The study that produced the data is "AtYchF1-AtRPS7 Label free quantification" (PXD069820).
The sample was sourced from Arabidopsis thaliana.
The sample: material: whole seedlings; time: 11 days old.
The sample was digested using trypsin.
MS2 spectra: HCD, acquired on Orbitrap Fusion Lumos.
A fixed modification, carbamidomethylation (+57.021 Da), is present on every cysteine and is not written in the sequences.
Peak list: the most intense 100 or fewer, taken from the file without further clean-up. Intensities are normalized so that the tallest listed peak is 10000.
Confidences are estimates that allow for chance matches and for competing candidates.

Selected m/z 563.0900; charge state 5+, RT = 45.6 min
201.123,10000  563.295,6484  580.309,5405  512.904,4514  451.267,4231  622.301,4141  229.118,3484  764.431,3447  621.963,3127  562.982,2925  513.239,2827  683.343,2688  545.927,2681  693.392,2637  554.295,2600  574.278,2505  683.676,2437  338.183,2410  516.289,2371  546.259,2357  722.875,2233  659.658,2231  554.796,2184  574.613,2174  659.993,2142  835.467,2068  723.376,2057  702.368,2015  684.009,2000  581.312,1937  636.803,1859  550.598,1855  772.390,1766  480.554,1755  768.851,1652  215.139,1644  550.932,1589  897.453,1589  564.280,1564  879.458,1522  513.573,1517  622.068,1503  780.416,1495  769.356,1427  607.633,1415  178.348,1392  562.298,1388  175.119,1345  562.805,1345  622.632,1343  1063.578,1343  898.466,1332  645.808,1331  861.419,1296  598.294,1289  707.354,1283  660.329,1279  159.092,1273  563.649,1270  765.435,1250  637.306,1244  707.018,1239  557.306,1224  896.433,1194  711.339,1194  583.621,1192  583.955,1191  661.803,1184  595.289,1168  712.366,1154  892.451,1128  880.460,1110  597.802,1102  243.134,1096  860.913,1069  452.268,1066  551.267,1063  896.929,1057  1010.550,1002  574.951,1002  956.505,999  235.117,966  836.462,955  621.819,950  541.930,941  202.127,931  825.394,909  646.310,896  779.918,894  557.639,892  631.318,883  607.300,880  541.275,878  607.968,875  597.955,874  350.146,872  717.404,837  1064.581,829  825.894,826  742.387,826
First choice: DIVPHDPNGQARPDHVDLAALEIYR (99%)
Mods: none | Elemental formula: C123H191N37O39 | Monoisotopic mass: 2810.4100 Da | Share of listed intensity explained: 44% | Cleavages seen: 12 of 24 | Order taken from the database: D1-I2, V3-D6, P7-H15
Peak assignments: y1 at 175.119, a2 at 201.123, a2 iso1 at 202.127, b2 at 229.118, y2 at 338.183, internal PHD at 350.146, y3 at 451.267, y3 iso1 at 452.268, b15^3 at 550.598, b15^3 iso1 at 550.932, b15^3 iso2 at 551.267, y4-H2O at 562.298, y4 at 580.309, y4 iso1 at 581.312, b16^3 at 583.621, b16^3 iso1 at 583.955, b17^3 at 621.963, b17^3 iso1 at 622.301, b17^3 iso2 at 622.632, b18^3 at 659.658, b18^3 iso1 at 659.993, b18^3 iso2 at 660.329, b19^3 at 683.343, b19^3 iso1 at 683.676, b19^3 iso2 at 684.009, y5 at 693.392, b20^3 at 707.018, b20^3 iso1 at 707.354, y19^3 at 712.366, y6 at 764.431, y6 iso1 at 765.435, b15^2 at 825.394, b15^2 iso1 at 825.894, y7 at 835.467, y9 at 1063.578, y9 iso1 at 1064.581